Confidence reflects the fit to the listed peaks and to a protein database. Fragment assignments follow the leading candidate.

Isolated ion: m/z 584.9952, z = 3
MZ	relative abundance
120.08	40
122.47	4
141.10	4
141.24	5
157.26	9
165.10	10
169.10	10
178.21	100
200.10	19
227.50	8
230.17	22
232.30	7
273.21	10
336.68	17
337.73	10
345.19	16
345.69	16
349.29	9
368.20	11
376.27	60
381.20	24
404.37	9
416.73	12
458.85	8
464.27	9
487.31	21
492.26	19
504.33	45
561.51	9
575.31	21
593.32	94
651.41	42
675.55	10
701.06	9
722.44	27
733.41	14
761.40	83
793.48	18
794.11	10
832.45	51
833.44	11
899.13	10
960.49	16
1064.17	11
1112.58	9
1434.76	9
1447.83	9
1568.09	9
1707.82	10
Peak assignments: imm F (120.08), int(PA) (169.10), int(AQ) (200.10), cleaved tag (230.17), b1 (345.19), int(PAAQ) (368.20), y1 (376.27), a2 (464.27), y2-NH3 (487.31), b2 (492.26), y2 (504.33), b3-H2O (575.31), b3 (593.32), y3 (651.41), y4 (722.44), a5 (733.41), b5 (761.40), y5 (793.48), b6 (832.45), b7 (960.49)
Plausible peptides: {"(tmt)-DFTPAAQAAFQK(tmt)": "99%"}
PTMs: a TMT 6/10/11-plex tag on the N-terminus and a TMT 6/10/11-plex tag on K12 | Theoretical neutral mass: 1751.9612 Da | Precursor mass error: +1.5 ppm

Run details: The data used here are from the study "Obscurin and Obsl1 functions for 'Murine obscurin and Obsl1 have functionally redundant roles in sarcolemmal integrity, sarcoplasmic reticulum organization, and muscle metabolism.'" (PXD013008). The biological material was derived from Mus musculus. The sample: run type: fraction series; material: soleus muscle. Enzymatic digestion was performed using trypsin. Which instrument and fragmentation? LTQ Orbitrap Elite and HCD.